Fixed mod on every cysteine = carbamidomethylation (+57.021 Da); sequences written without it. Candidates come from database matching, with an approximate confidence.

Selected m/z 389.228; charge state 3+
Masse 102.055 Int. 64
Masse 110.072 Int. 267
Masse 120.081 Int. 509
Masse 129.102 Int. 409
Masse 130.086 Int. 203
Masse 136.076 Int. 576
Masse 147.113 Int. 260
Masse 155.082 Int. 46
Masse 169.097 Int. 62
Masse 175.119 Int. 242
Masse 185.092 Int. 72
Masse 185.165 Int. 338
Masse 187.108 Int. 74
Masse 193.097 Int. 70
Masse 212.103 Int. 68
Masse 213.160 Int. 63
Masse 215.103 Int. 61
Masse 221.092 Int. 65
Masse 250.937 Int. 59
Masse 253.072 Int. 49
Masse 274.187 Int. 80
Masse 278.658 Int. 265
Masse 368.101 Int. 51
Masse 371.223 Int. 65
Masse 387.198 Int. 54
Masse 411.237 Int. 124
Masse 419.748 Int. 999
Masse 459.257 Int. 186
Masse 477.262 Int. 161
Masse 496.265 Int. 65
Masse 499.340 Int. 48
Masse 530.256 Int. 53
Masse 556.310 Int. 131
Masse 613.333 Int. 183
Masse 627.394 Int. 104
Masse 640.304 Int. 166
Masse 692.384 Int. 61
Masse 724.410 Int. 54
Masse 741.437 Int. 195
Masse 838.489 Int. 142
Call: IVDPNQRPVK 0.99
Calculated monoisotopic mass: 1164.6615 Da | Intensity explained: 52% | Backbone bonds with an ion: 6 of 9 | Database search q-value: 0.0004 | Protein: RNA annealing protein YRA1 (YRA1, Q12159) | Position in protein: 156-165 | Protein's organism: Saccharomyces cerevisiae | Termini: one end was not made by the enzyme
Matched peaks:
m/z 129.102: y1-18
m/z 130.086: y1-17
m/z 147.113: y1
m/z 185.165: a2
m/z 187.108: internal-VD-28
m/z 212.103: internal-PN
m/z 213.160: b2
m/z 215.103: internal-VD
m/z 371.223: y6^2
m/z 411.237: y7-17^2
m/z 419.748: y7^2
m/z 477.262: y8^2
m/z 496.265: internal-PNQR
m/z 499.340: y4
m/z 627.394: y5
m/z 692.384: internal-PNQRPV
m/z 724.410: y6-17
m/z 741.437: y6
m/z 838.489: y7

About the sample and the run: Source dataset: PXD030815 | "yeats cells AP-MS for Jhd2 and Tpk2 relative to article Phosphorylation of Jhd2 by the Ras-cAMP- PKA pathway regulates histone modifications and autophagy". Sample source (organism): Saccharomyces cerevisiae. The study asks how glucose availability, via the Ras-cAMP-PKA pathway, regulates histone H3K4 trimethylation through phosphorylation of the demethylase Jhd2 by the PKA subunit Tpk2. Affinity purification-mass spectrometry of tagged Jhd2 and Tpk2 from yeast was used to find interacting proteins and to map Jhd2 phosphorylation sites (S321, S340). Yeast grown in YPD to OD600 1.0; bead-beater lysis; anti-FLAG or IgG bead pull-down of tagged bait; on-bead reduction, alkylation, trypsin digestion; C18 desalting; nanoLC (PepMap C18, 70 min gradient) on Q Exactive HF, DDA; Proteome Discoverer search with phosphosites. Recorded for this sample: material: affinity-purified protein complexes from cell lysate; medium: YPD rich medium; time: grown to OD600 1.0; extract: anti-FLAG or IgG bead affinity purification, on-bead trypsin digest. The digesting enzyme was trypsin. Spectra were acquired by HCD fragmentation; the instrument was Q Exactive HF.